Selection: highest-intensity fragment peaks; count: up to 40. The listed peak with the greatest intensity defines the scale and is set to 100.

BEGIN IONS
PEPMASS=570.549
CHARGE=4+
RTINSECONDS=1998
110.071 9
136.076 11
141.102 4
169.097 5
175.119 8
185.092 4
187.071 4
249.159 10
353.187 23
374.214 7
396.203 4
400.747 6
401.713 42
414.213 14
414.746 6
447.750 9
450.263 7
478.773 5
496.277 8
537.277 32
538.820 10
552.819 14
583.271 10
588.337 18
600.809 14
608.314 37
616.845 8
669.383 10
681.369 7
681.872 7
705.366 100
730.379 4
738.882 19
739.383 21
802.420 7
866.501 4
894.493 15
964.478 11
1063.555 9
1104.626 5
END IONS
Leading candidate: YLHVRPQPLAGEDPPAYQAR with an M+1 precursor (strong)
Modified residues: none
Chemical formula: C103H156N30O29
Calculated monoisotopic mass: 2277.1654 Da
Share of listed intensity explained: 86%
Backbone bonds with an ion: 14 of 19
Protein's organism: Homo sapiens
Observed mass: 2278.167 Da (M+1 peak)
Residues the ladder does not order: Y1-H3, V4-R5, P6-Q7, Q18-A19
Labelled peaks: y1+ = 175.119, y3+ = 374.214, y4+ = 537.277, y5+ = 608.314, y6+ = 705.366, y6++ = 353.187, y7+ = 802.420, y7++ = 401.713, b3+ = 414.213, b5+ = 669.383, b7+ = 894.493, b7++ = 447.750, b8++ = 496.277, b9+ = 1104.626, b9++ = 552.819, b10++ = 588.337, b11++ = 616.845, b12++ = 681.369, b13++ = 738.882, b3-H2O+ = 396.203, a2+ = 249.159, a7+ = 866.501, int. PA-CO = 141.102, int. PA = 169.097, int. GE = 187.071, int. PLAGED = 583.271, immonium H = 110.071, immonium Y = 136.076, b12++ iso1 = 681.872, b13++ iso1 = 739.383

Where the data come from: Organism: Homo sapiens. enzyme=trypsin. The fragmentation method was HCD.